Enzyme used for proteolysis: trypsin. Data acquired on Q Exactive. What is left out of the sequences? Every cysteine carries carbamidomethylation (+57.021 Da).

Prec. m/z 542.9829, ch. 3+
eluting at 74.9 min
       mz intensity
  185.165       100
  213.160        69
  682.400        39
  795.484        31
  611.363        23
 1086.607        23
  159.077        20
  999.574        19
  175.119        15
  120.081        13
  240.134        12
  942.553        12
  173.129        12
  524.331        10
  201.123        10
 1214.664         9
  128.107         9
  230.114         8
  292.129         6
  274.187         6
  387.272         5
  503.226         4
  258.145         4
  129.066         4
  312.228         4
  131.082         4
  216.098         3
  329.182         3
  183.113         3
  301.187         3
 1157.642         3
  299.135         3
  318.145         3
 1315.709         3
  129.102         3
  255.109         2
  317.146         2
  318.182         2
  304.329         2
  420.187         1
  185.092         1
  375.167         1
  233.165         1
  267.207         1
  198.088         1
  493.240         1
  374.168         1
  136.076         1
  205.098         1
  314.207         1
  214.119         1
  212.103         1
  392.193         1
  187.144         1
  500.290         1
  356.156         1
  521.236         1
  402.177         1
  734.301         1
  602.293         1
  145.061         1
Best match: VLVTGASGFLASHIVR (99%)
Chemical formula: C74H123N21O20
Mass error: +0.9 ppm
Matched intensity: 91%
Bonds covered: 14 of 15
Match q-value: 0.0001
Measured neutral mass: 1625.927 Da
Residues whose order the peaks leave open: V1-L2
What each peak is: 175.119 [y1 +R] | 274.187 [y2 +V] | 387.272 [y3 +I] | 524.331 [y4 +H] | 611.363 [y5 +S] | 682.400 [y6 +A] | 795.484 [y7 +L] | 942.553 [y8 +F] | 999.574 [y9 +G] | 500.290 [y9(2+)] | 1086.607 [y10 +S] | 1157.642 [y11 +A] | 1214.664 [y12 +G] | 1315.709 [y13 +T] | 213.160 [b2 +VL] | 312.228 [b3 +V] | 185.165 [a2] | 129.066 [GA internal] | 131.082 [TG-CO internal] | 145.061 [SG internal] | 159.077 [TG internal] | 173.129 [VT-CO internal] | 183.113 [VT-H2O internal] | 198.088 [GAS-H2O internal] | 201.123 [VT internal] | 205.098 [GF internal] | 212.103 [TGA-H2O internal] | 216.098 [GAS internal] | 230.114 [TGA internal] | 240.134 [VTG-H2O internal] | 258.145 [VTG internal] | 292.129 [SGF internal] | 314.207 [LVT internal] | 317.146 [TGAS internal] | 318.182 [GFL internal] | 329.182 [VTGA internal] | 120.081 [F immonium]